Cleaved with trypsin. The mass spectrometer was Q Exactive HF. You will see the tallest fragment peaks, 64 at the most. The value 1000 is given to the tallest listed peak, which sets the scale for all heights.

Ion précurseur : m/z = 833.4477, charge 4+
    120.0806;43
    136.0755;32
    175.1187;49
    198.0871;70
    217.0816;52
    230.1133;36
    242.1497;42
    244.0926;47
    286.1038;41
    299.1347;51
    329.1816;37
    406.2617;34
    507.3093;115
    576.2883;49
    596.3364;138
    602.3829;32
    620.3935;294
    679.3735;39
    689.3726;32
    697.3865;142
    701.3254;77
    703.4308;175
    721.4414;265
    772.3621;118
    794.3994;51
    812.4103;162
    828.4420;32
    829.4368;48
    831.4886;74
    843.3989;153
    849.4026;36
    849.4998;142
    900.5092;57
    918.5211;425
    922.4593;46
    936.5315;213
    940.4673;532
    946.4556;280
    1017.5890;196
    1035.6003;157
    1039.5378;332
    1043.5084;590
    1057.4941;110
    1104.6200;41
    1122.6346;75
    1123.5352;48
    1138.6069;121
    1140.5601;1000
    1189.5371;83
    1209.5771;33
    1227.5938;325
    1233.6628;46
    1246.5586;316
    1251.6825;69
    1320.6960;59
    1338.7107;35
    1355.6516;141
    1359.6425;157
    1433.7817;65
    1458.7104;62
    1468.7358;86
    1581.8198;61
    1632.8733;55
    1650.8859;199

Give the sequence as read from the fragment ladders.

The precursor's neutral mass is 3329.762 Da, given m/z 833.4477 and charge 4+.

y series, read from the C-terminus, starting from water plus a proton (19.018):
y1 175.1187: +156.1009 = R
y 576.2883: +401.1696 = an unassigned stretch
y 689.3726: +113.0843 = L/I
y 849.4026: +160.0300 = C(+57.02)
y 946.4556: +97.0530 = P
y 1043.5084: +97.0528 = P
y 1140.5601: +97.0517 = P
y 1227.5938: +87.0337 = S
y 1355.6516: +128.0578 = Q
y 1468.7358: +113.0842 = L/I
y 1581.8198: +113.0840 = L/I
MH+ minus the last y ion: 1748.95 = an unassigned stretch

b series (read from the N-terminus; start 1.007, a proton):
b1 406.2617: +405.2544 = T with the terminal +304.21
b2 507.3093: +101.0476 = T
b3 620.3935: +113.0842 = L/I
b4 721.4414: +101.0479 = T
b5 849.4998: +128.0584 = Q
b6 936.5315: +87.0317 = S
b7 1035.6003: +99.0688 = V
b8 1122.6346: +87.0343 = S
b9 1251.6825: +129.0479 = E
b10 1338.7107: +87.0282 = S
b 1650.8859: +312.1752 = an unassigned stretch

The complement of y 1581.8198 lies 99.07 from b 1650.8859: V

These steps get as far as (+304.21)-TTLTQSVSES[312.1752]VLLQSPPPC(+57.02)L[401.1696]R, leaving the gaps open. L stands for leucine or isoleucine, which have the same mass.

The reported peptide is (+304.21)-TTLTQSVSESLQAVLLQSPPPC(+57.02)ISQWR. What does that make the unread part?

Gap 312.1752 -> LQA (312.180)
Gap 401.1696 -> SQW (401.170)
The whole peptide comes to 3329.761 Da, against 3329.762 measured.

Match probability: 99%
Interpreted peaks: 175.1187 y1, 217.0816 int(SE), 230.1133 int(TQ), 242.1497 int(LQ), 329.1816 int(SLQ), 406.2617 b1, 507.3093 b2, 576.2883 y4, 602.3829 b3-H2O, 620.3935 b3, 689.3726 y5, 703.4308 b4-H2O, 721.4414 b4, 831.4886 b5-H2O, 849.4026 y6, 849.4998 b5, 918.5211 b6-H2O, 936.5315 b6, 946.4556 y7, 1017.5890 b7-H2O, 1035.6003 b7, 1043.5084 y8, 1104.6200 b8-H2O, 1122.6346 b8, 1123.5352 y9-NH3, 1140.5601 y9, 1209.5771 y10-H2O, 1227.5938 y10, 1233.6628 b9-H2O, 1251.6825 b9, 1320.6960 b10-H2O, 1338.7107 b10, 1355.6516 y11, 1433.7817 b11-H2O, 1468.7358 y12, 1581.8198 y13, 1632.8733 b13-H2O, 1650.8859 b13
Probable co-eluting peptide: (+304.21)-AGYTDQVVIGMDVAASEFYR [z=3] - 596.3364 b3, 697.3865 b4, 701.3254 y5, 772.3621 y6, 812.4103 b5, 843.3989 y7, 940.4673 b6, 1039.5378 b7, 1057.4941 y9, 1138.6069 b8